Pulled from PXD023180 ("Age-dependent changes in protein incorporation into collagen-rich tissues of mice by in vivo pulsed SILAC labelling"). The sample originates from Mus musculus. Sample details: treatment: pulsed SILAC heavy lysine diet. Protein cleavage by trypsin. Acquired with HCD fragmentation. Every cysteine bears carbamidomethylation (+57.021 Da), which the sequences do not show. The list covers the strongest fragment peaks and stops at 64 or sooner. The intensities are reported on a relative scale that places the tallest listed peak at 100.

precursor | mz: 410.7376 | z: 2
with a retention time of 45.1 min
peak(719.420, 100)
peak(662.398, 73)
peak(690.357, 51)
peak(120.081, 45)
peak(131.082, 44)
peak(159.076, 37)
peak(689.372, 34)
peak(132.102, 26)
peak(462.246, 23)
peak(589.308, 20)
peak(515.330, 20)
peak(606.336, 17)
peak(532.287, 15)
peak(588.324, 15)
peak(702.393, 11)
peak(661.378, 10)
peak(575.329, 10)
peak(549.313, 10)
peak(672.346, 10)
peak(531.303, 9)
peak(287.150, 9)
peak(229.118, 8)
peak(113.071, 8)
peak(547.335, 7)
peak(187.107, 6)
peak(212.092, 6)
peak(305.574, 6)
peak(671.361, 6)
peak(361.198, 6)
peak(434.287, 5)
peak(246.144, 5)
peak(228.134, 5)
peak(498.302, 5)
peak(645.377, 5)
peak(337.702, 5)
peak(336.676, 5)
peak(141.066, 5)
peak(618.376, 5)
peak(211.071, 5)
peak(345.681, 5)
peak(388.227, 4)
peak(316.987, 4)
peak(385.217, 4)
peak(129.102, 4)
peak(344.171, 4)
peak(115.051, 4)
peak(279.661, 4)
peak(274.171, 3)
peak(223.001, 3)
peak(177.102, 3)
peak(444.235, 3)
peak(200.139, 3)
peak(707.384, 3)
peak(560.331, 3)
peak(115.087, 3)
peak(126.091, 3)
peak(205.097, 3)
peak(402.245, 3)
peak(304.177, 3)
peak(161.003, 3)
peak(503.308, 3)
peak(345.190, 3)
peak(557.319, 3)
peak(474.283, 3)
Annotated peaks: y6 = 719.420 | y5 = 662.398 | imm(F) = 120.081 | a2 = 131.082 | b2 = 159.076 | b6 = 689.372 | y1 = 132.102 | b4 = 462.246 | y4 = 515.330 | y6-NH3 = 702.393 | a6 = 661.378 | b5 = 575.329 | b6-NH3 = 672.346 | int FRLN = 531.303 | y2-NH3 = 229.118 | a5 = 547.335 | b6-H2O = 671.361 | int GFR = 361.198 | y2 = 246.144 | y2-H2O = 228.134 | y4-NH3 = 498.302 | y5-NH3 = 645.377 | b6-NH3++ = 336.676 | b2-H2O = 141.066 | int GF-CO = 177.102 | b4-H2O = 444.235 | int GF = 205.097 | int FR = 304.177 | b6++ = 345.190 | b5-H2O = 557.319 | int GFRL = 474.283
Proposed sequence: TGFRLNL
Probability: 99%
Modifications: none | Calculated monoisotopic mass: 819.4603 Da | Precursor mass error: +0.4 ppm | Share of listed intensity explained: 68% | Cleavages seen: 6 of 6 | Taxon: Mus musculus | Cleavage: one end was not made by the enzyme